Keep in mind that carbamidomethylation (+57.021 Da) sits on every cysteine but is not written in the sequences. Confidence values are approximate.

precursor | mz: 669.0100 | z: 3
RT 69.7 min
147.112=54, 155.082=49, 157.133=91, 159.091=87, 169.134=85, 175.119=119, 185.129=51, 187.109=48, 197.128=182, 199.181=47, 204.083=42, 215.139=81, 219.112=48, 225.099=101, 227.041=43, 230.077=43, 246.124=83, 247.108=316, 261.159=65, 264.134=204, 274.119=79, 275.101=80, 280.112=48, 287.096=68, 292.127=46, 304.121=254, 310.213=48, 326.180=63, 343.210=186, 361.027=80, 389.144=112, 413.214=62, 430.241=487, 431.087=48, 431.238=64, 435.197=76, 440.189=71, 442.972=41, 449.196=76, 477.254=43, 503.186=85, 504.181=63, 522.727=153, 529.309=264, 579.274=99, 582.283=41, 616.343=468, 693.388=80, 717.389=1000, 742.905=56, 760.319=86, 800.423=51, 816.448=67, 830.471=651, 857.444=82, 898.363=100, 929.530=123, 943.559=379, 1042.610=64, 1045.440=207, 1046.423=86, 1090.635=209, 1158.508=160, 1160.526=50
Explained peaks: 717.389 y7; 830.471 y8; 430.241 y4; 616.343 y6; 943.559 y9; 529.309 y5; 1090.635 y10; 1045.440 b9-NH3; 264.134 a2; 343.210 y3; 197.128 int. IT-H2O; 1158.508 b10-NH3; 522.727 b9-H2O²⁺; 175.119 y1; 389.144 b3-NH3; 225.099 int. SH; 898.363 b8-NH3; 579.274 b10-H2O²⁺; 760.319 b7-H2O; 503.186 b4-H2O; 857.444 y16²⁺; 215.139 int. IT; 275.101 b2-NH3; 274.119 b2-H2O; 449.196 b8-H2O²⁺; 287.096 int. NDG; 261.159 int. FI; 504.181 b4-NH3; 326.180 y3-NH3; 413.214 y4-NH3; 742.905 y14²⁺; 800.423 y15²⁺; 187.109 int. SV; 292.127 b2; 230.077 int. ND
Possible peptides:
  QYNDGLSHFIITSVSPAR (secure)
Formula: C89H137N25O28
Monoisotopic mass: 2004.0065 Da
Error: +0.8 ppm
Backbone bonds with an ion: 12 of 17
Measured neutral mass: 2004.008 Da

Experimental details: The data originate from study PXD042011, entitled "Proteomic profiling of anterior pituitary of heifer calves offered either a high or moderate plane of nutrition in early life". Biological source: Bos taurus. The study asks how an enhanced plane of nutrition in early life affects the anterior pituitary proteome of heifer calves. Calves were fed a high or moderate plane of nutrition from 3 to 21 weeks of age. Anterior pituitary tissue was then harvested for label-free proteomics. The peptides come from proteins digested with trypsin. Acquired on Q Exactive HF with HCD.